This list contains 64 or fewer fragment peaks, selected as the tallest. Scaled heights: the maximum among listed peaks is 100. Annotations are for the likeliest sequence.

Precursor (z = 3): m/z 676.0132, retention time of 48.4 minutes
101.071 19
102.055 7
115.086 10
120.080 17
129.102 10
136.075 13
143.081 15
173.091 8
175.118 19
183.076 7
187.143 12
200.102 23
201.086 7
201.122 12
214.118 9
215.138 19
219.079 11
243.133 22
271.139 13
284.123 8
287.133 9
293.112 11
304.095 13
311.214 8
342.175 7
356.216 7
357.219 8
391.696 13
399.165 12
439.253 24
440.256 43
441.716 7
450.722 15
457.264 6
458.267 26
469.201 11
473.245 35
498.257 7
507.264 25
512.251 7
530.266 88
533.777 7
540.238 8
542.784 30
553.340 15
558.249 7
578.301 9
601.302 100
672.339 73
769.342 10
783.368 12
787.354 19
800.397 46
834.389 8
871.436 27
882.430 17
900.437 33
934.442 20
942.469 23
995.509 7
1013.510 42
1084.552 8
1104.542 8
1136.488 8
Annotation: 601.302: y6; 530.266: y5; 672.339: y7; 800.397: y8; 1013.510: precursor^2; 473.245: y4; 900.437: b9; 871.436: y9; 942.469: y10; 200.102: int QA; 101.071: imm(Q); 787.354: b8; 175.118: y1; 882.430: b9-18; 143.081: int AA; 271.139: int AAQ; 391.696: y8-18^2; 783.368: y8-17; 469.201: b5-18; 769.342: b8-18; 115.086: int AA-28; 287.133: int TGQ; 214.118: int AAA; 540.238: b6-18; 173.091: a2; 284.123: b3-18; 1084.552: b11; 558.249: b6; 102.055: a1; 342.175: int AAAQ; 512.251: y5-18; 183.076: b2-18; 995.509: b10-18; 201.086: b2; 498.257: y11-18^2
Peptide call: EATGQATQLIAAAQAAGPSNR (confident, 99%)
Molecular formula: C83H140N28O31
Theoretical neutral mass: 2025.0239 Da
Mass error: -3.0 ppm
Intensity explained: 64%
Bond coverage: 12 of 20
Protein match: Talin-2-like (LOC116304195, A0A6P8IU60)
Position in protein: 945-965
Order not fixed by the main ion series: E1-A2, T3-A6, T7-Q8, I10-A11, P18-N20

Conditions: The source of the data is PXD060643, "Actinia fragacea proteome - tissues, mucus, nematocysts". The biological material was derived from Actinia fragacea. Recorded for this sample: extract: SDT buffer protein extract, trypsin digest. Protease: trypsin. Recorded with HCD fragmentation (instrument: Q Exactive HF).